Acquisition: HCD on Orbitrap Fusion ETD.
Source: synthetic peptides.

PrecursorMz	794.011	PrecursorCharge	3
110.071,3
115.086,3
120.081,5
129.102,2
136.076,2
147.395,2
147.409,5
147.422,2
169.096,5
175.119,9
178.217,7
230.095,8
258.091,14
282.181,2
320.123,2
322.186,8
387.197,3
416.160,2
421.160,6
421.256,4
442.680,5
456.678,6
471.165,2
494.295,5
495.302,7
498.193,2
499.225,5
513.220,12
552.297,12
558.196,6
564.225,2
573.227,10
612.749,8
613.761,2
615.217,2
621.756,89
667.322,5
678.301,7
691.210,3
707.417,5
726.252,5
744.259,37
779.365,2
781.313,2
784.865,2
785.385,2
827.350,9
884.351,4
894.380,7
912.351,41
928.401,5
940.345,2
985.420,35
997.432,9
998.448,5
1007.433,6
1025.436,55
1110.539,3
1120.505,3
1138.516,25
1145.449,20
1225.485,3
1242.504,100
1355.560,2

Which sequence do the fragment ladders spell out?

The precursor ion (m/z 794.011, charge 3+) has a neutral mass of 2379.011 Da.

y ions: C-terminus first, starting mass water plus a proton (19.018):
y1 175.119: +156.101 = R
y2 322.186: +147.067 = F
y3 421.256: +99.070 = V
y4 552.297: +131.041 = M
y5 667.322: +115.025 = D
y6 827.350: +160.028 = C(+57.02)
y7 928.401: +101.051 = T
y8 985.420: +57.019 = G
y9 1145.449: +160.029 = C(+57.02)
y10 1242.504: +97.055 = P
From the last y ion to the intact peptide (MH+): 1137.51 = an unread stretch

b series (read from the N-terminus; start 1.007, a proton):
b(n) 471.165: +470.158 = an unread stretch
b(n) 558.196: +87.031 = S
b(n) 615.217: +57.021 = G
b(n) 744.259: +129.042 = E
b(n) 912.351: +168.092 = maybe A + P; order not shown
b(n) 1025.436: +113.085 = L/I
b(n) 1138.516: +113.080 = L/I

Result: (470.158 Da)SGE(168.092 Da)LLPC[+57.0215]GTC[+57.0215]DMVFR, incomplete where a mass is shown. L = Leu or Ile.

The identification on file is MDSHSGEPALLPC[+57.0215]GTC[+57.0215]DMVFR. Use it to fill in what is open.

- MDSH: calculated 470.158, observed 470.158
- PA: calculated 168.090, observed 168.092
Calculated mass 2379.012 Da; observed 2379.011 Da.

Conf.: 0.99
Labelled peaks:
110.071	immonium H
120.081	immonium F
169.096	internal PA
175.119	y1
230.095	internal PC[+57.0215]-CO
258.091	internal PC[+57.0215]
282.181	internal PAL
322.186	y2
416.160	internal PC[+57.0215]GT
421.160	b8 2+
421.256	y3
456.678	b9 2+
471.165	b4
513.220	b10 2+
552.297	y4
558.196	b5
564.225	y9-H2O 2+
573.227	y9 2+
612.749	y10-H2O 2+
615.217	b6
621.756	y10 2+
667.322	y5
678.301	y11 2+
691.210	internal PC[+57.0215]GTC[+57.0215]D
726.252	b7-H2O
744.259	b7
827.350	y6
884.351	a9
912.351	b9
928.401	y7
985.420	y8
997.432	a10
998.448	a10 13C
1007.433	b10-H2O
1025.436	b10
1120.505	b11-H2O
1138.516	b11
1145.449	y9
1225.485	y10-NH3
1242.504	y10